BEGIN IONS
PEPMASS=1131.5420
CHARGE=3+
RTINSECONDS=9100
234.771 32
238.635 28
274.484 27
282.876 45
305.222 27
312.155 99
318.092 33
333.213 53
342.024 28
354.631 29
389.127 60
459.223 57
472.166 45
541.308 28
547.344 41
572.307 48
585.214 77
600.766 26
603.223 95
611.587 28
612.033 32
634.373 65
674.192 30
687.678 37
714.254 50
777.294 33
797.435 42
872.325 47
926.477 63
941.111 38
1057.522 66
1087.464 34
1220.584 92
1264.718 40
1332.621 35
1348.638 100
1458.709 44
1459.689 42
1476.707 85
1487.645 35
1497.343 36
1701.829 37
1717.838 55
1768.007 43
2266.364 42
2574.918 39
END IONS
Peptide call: (ac)-AASDDTEGTLTPVDFIQLQQYMEYSTLSVK, probability 0.90
Modifications: acetylation on the N-terminus; Theoretical neutral mass: 3391.6017 Da; Matched intensity: 59%; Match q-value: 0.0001; Source protein: Diacylglycerol kinase (DGKA, A0A671YK00); Protein positions: 2-31; Organism: Sparus aurata; Stretches of unproven order: A1-T6, E7-I16, Q17-L18, T26-L27, S28-K30
Matched peaks: 333.213: y3, 547.344: y5, 634.373: y6, 797.435: y7, 926.477: y8, 1057.522: y9, 1220.584: y10, 1348.638: y11, 1476.707: y12, 1717.838: y14, 603.223: b6, 1459.689: y12-NH3, 585.214: b6-H2O, 714.254: b7-H2O, 872.325: b9-H2O, 312.155: internal-PVD, 318.092: internal-SDD, 389.127: internal-ASDD, 459.223: internal-PVDF, 572.307: internal-PVDFI

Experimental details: Organism(s): Sparus aurata. Skin mucus diluted, solubilised with DTT/EDTA buffer, cleaned up with a 2D clean-up kit, SP3 preparation, trypsin/LysC digestion; nanoLC C18 (50 cm) on Q Exactive, positive DDA top-10 HCD. Recorded for this sample: material: skin mucus; treatment: hypoxia. Proteins were digested with trypsin. Source instrument: Q Exactive.